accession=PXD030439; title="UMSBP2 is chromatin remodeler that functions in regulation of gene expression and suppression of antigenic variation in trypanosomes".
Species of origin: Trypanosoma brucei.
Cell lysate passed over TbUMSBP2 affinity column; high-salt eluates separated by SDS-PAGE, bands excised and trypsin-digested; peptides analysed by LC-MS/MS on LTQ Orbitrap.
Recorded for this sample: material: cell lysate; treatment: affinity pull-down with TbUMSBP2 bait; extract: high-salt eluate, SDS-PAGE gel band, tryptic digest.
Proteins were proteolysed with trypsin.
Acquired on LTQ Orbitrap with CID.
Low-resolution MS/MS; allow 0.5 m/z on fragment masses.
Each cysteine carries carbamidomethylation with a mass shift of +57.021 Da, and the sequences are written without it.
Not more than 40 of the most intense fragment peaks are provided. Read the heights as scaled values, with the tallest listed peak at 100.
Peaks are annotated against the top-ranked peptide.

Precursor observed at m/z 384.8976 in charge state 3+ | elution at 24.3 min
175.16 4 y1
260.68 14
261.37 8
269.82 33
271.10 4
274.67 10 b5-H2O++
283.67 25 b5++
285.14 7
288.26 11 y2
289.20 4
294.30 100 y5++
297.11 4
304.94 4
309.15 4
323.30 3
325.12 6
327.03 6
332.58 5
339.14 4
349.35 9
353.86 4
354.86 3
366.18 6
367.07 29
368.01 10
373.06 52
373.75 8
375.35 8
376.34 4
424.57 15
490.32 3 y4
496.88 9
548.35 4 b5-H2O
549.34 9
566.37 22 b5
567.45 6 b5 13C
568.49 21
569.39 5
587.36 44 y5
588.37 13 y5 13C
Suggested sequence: QKVPIPSDLR - very strong
Formula: C51H89N15O15
Mass error: +4.1 ppm
Cleavages seen: 4 of 9
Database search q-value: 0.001
Protein match: Aminopeptidase (Tb11.02.1070, Q386F5)
Order not fixed by the main ion series: Q1-I5, S7-D8